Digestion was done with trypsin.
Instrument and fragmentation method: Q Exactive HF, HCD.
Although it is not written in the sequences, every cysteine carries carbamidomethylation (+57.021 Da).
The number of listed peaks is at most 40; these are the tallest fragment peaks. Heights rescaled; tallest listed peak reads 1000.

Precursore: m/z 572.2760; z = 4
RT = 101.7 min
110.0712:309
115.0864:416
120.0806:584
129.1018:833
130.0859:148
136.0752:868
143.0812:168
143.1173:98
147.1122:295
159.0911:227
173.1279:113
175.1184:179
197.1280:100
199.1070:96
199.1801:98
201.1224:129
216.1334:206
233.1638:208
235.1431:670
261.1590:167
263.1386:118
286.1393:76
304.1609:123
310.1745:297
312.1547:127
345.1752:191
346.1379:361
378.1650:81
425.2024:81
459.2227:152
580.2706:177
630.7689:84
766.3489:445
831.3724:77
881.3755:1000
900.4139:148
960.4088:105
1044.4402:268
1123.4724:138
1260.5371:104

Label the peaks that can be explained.
136.08 = Y immonium | 129.10 = y(1)-H2O | 120.08 = F immonium | 115.09 = a(2) | 110.07 = H immonium | 310.17 = y(2) | 147.11 = y(1) | 345.18 = int. SKE | 143.08 = b(2) | 130.09 = y(1)-NH3 | 900.41 = y(14)++ | 1123.47 = y(8) | 960.41 = y(7) | 1260.54 = y(9) | 630.77 = y(9)++ | 425.20 = y(3) | 831.37 = y(6)

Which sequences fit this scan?
- AASKEPETVLHYEFMQDYK (99%)